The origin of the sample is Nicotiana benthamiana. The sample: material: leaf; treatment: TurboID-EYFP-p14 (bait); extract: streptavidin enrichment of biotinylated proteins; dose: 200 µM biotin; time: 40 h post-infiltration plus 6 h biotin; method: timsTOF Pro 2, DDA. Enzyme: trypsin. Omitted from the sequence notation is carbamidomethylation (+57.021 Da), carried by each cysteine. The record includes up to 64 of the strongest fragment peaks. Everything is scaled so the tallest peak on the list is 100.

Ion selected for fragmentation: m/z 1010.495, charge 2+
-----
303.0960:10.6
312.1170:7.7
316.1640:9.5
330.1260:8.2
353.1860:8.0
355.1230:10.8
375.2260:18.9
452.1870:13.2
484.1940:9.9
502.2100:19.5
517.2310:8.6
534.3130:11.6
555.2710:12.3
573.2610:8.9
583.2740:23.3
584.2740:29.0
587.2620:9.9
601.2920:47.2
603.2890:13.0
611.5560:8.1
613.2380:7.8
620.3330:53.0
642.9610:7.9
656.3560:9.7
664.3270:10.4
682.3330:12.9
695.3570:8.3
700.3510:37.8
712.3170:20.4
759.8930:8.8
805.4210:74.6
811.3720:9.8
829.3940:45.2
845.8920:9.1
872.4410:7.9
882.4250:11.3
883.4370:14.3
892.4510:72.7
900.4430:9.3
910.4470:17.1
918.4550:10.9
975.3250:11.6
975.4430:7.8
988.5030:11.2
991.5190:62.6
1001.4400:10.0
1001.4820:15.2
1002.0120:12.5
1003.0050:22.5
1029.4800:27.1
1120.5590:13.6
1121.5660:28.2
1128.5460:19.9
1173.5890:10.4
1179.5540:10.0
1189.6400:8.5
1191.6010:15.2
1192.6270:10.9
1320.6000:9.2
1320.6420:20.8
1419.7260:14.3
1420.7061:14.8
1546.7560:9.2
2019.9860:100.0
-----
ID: SIEGDVVEAEVSGQSSAISR
Probability correct: 0.99
Mods: none
Formula: C82H138N24O35
Share of listed intensity explained: 62%
Backbone bonds with an ion: 10 of 19
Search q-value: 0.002
Neutral mass: 2018.975 Da
Fragment annotation:
502.2100  b_5
583.2740  b_6-H2O
601.2920  b_6
620.3330  y_6
682.3330  b_7-H2O
700.3510  b_7
759.8930  y_15++
805.4210  y_8
811.3720  b_8-H2O
829.3940  b_8
872.4410  a_9
882.4250  b_9-H2O
892.4510  y_9
900.4430  b_9
910.4470  y_18++
991.5190  y_10
1001.4820  precursor-H2O++
1029.4800  b_10
1120.5590  y_11
1128.5460  b_11
1173.5890  y_12-H2O
1191.6010  y_12
1320.6420  y_13
1419.7260  y_14
2019.9860  precursor